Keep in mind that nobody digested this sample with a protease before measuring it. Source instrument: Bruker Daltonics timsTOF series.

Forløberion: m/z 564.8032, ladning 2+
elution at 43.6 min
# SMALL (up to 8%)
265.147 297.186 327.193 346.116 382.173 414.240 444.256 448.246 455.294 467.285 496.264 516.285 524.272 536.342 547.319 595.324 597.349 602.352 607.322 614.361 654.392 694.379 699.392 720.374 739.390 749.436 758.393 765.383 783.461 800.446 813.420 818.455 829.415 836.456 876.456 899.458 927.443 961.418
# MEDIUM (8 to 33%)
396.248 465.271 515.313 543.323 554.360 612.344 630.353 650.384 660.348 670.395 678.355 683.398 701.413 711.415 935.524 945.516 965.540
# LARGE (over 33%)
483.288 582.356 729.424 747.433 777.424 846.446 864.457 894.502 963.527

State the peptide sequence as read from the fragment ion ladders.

The uncharged mass of the precursor at m/z 564.8032 (2+) is 1127.592 Da.

y series, read from the C-terminus, beginning at water plus a proton (19.018):
y? 650.384: +631.366 = residues not identified by this step
y? 747.433: +97.049 = P
y? 894.502: +147.069 = F
y? 965.540: +71.038 = A
From: last y ion; to: whole peptide (MH+); difference: 163.06 = Y

b ladder (N-terminus first), start = proton (1.007):
b? 382.173: +381.166 = residues not identified by this step
b? 607.322: +225.149 = maybe K + P; order not shown
b? 678.355: +71.033 = A
b? 777.424: +99.069 = V
b? 864.457: +87.033 = S
b? 963.527: +99.070 = V
From: last b ion; to: whole peptide (MH+ - H2O); difference: 147.06 = F

b 607.322 plus y 650.384 differs from the neutral mass plus two protons by 128.10 = K

The peptide matched here is YAFPKAVSVF; its mass is calculated as 1127.602 Da.

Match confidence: 99%
Annotated peaks: 297.186 internal-PKA; 382.173 b3; 444.256 internal-AFPK; 483.288 internal-PKAVS; 582.356 internal-PKAVSV; 607.322 b5; 650.384 y6; 660.348 b6-18; 678.355 b6; 729.424 y7-18; 747.433 y7; 749.436 a7; 777.424 b7; 836.456 a8; 846.446 b8-18; 864.457 b8; 894.502 y8; 935.524 a9; 945.516 b9-18; 963.527 b9; 965.540 y9